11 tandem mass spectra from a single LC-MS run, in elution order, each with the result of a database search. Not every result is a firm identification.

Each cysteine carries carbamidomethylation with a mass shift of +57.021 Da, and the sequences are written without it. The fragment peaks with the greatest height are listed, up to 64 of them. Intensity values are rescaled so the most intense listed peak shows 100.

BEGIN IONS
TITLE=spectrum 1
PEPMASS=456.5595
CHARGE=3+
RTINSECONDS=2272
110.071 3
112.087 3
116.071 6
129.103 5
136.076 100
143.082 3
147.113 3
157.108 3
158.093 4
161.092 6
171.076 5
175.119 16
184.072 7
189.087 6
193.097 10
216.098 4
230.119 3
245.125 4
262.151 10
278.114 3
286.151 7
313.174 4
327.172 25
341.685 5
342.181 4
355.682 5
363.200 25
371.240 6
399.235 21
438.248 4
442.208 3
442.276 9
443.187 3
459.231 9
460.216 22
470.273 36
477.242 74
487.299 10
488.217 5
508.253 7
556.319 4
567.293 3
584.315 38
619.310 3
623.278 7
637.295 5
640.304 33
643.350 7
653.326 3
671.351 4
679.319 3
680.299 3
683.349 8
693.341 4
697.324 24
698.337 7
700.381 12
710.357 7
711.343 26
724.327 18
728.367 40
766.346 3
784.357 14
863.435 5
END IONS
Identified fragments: nothing assigned
Candidate: none found
Precursor neutral mass: 1366.657 Da

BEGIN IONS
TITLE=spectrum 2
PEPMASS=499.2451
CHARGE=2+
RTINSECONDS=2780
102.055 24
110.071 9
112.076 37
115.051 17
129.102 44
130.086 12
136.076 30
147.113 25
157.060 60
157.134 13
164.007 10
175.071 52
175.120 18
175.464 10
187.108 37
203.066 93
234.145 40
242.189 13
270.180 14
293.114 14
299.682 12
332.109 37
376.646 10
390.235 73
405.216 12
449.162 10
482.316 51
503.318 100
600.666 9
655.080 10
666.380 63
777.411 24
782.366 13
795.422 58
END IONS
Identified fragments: nothing assigned
Candidate: unassigned
Precursor neutral mass: 996.476 Da

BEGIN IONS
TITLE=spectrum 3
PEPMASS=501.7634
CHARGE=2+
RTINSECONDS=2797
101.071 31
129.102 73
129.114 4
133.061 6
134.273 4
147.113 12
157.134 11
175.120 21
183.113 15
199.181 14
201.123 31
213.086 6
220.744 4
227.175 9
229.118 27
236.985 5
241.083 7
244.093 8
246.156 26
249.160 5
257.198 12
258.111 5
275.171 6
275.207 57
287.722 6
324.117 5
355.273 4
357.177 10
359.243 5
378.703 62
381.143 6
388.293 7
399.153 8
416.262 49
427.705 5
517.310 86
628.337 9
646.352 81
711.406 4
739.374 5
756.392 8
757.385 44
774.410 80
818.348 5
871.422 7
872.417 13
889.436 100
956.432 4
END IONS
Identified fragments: 147.113 -> y1 +K, 275.207 -> y2 +K, 646.352 -> y5 +QEN, 774.410 -> y6 +Q, 889.436 -> y7 +D, 229.118 -> b2 +ID, 357.177 -> b3 +Q, 129.102 -> y1-H2O, 257.198 -> y2-H2O, 628.337 -> y5-H2O, 757.385 -> y6-NH3, 378.703 -> y6-H2O²⁺, 871.422 -> y7-H2O, 872.417 -> y7-NH3, 201.123 -> a2, 244.093 -> internal DQ, 258.111 -> internal QE, 101.071 -> imm Q
Candidate: IDQQENKK (confidence 0.90)
Monoisotopic mass: 1001.5142 Da
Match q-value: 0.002
Precursor neutral mass: 1001.512 Da

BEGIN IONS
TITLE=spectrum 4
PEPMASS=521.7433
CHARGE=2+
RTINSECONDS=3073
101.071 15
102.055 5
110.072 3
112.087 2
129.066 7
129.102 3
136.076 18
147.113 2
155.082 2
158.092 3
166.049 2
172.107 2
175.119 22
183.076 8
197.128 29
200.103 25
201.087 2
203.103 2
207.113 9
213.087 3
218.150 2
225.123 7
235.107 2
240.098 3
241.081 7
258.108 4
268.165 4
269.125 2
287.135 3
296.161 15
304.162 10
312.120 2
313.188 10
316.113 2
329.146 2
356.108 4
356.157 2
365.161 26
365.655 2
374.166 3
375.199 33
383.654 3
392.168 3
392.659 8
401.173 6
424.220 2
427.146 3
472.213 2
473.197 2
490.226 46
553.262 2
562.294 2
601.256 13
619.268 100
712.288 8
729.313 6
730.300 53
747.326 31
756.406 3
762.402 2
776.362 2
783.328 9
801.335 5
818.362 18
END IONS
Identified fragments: nothing assigned
Candidate: unassigned
Precursor neutral mass: 1041.472 Da

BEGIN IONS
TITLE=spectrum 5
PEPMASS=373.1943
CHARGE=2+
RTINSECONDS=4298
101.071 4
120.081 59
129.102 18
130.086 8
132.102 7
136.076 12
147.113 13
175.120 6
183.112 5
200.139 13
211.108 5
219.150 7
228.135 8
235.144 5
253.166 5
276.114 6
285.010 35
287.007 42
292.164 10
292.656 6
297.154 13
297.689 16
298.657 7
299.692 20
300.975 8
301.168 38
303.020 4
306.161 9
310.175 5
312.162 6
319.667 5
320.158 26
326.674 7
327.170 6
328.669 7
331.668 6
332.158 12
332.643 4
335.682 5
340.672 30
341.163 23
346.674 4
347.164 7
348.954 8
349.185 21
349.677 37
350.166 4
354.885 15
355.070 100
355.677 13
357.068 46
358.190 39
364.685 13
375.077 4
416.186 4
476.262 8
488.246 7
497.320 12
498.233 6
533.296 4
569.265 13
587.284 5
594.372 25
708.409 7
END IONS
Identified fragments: nothing assigned
Candidate: not identified
Precursor neutral mass: 744.374 Da

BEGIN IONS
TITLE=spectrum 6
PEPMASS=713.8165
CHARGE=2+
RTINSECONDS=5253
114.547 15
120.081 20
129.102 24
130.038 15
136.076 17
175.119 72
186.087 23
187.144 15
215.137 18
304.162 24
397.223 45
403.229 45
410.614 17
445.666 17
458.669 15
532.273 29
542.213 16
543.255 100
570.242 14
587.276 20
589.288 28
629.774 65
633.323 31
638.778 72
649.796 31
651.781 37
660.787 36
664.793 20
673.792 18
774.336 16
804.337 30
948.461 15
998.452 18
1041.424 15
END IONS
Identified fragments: nothing assigned
Candidate: unknown
Precursor neutral mass: 1425.618 Da

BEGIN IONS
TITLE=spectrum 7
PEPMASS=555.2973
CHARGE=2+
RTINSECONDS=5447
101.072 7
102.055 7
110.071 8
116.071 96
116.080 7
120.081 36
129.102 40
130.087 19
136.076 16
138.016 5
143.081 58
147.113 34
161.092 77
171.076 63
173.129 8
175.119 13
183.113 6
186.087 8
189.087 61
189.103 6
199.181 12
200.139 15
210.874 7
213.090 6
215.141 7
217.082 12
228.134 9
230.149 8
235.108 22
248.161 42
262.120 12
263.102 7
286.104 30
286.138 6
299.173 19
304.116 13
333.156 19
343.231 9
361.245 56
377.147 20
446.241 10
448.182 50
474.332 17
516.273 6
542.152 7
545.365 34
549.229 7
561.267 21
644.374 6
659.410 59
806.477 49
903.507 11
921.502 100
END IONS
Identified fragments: nothing assigned
Candidate: no reliable match
Precursor neutral mass: 1108.580 Da

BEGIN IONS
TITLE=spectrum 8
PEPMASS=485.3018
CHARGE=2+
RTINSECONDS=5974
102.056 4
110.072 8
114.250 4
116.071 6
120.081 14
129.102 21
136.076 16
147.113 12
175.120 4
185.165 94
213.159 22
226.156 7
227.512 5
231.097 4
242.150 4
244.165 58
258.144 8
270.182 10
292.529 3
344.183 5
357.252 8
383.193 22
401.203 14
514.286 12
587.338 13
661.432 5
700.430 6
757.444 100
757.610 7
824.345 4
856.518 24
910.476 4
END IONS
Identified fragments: 147.113 -> y1 +K, 244.165 -> y2 +P, 757.444 -> y6, 856.518 -> y7 +V, 213.159 -> b2 +LV, 129.102 -> y1-H2O, 226.156 -> y2-H2O, 185.165 -> a2, 514.286 -> internal RSRN
Candidate: LVRSRNPK (confidence 0.45)
Precursor neutral mass: 968.589 Da

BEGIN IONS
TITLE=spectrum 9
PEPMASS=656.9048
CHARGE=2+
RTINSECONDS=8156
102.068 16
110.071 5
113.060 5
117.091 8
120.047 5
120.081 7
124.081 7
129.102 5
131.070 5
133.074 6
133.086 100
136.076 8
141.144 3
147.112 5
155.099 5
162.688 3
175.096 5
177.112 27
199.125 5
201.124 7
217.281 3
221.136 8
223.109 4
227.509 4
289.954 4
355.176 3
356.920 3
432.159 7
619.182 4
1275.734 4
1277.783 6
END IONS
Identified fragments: nothing assigned
Candidate: unknown
Precursor neutral mass: 1311.795 Da

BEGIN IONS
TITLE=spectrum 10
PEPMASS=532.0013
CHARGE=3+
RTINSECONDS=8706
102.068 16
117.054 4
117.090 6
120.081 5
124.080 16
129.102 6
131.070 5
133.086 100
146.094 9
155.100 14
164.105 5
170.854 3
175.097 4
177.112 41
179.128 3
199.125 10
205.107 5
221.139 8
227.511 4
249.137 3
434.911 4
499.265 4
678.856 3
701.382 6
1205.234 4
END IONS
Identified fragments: nothing assigned
Candidate: unassigned
Precursor neutral mass: 1592.982 Da

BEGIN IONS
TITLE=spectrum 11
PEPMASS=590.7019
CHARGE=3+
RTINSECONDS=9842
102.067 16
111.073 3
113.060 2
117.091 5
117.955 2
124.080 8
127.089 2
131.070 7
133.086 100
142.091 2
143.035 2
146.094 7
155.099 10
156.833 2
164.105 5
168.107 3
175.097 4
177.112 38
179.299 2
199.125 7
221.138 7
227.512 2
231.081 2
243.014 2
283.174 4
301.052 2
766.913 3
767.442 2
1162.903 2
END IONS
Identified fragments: nothing assigned
Candidate: none found
Precursor neutral mass: 1769.084 Da

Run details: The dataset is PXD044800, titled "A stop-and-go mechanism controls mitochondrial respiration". This sample is of Saccharomyces cerevisiae origin. Conditions of this sample: material: mitochondria. Digestion enzyme: trypsin. Acquisition instrument: Orbitrap Exploris 480.